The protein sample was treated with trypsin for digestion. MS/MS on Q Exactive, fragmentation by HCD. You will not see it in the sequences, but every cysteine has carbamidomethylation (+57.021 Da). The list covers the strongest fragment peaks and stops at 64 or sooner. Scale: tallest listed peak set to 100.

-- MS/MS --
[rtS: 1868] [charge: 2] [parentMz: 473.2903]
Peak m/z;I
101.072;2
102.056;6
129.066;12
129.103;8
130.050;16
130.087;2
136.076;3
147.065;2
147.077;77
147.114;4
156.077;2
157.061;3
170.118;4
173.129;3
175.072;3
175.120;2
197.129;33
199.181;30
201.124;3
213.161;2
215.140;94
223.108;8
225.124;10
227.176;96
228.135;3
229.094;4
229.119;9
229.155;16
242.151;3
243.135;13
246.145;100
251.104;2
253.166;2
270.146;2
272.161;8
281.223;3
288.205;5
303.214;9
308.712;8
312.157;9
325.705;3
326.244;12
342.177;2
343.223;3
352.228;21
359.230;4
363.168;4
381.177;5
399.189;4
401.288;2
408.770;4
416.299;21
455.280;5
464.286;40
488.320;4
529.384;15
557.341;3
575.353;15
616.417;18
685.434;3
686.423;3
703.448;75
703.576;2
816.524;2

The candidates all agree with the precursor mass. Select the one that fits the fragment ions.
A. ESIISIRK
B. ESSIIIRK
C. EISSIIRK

Candidate C: EISSIIRK.

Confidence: 99%
Labelled peaks: 227.176 is internal II, 215.140 is a2, 147.077 is internal SS-28, 703.448 is y6, 464.286 is prec-18^2, 199.181 is internal II-28, 352.228 is y6^2, 416.299 is y3, 616.417 is y5, 529.384 is y4, 243.135 is b2, 225.124 is b2-18, 312.157 is b3-18, 303.214 is y2, 308.712 is y5^2, 129.103 is y1-18, 102.056 is a1, 147.114 is y1, 408.770 is y7^2, 399.189 is b4-18, 175.072 is internal SS, 686.423 is y6-17, 173.129 is internal IS-28, 685.434 is y6-18, 343.223 is y6-18^2, 201.124 is internal IS, 157.061 is internal SS-18, 130.087 is y1-17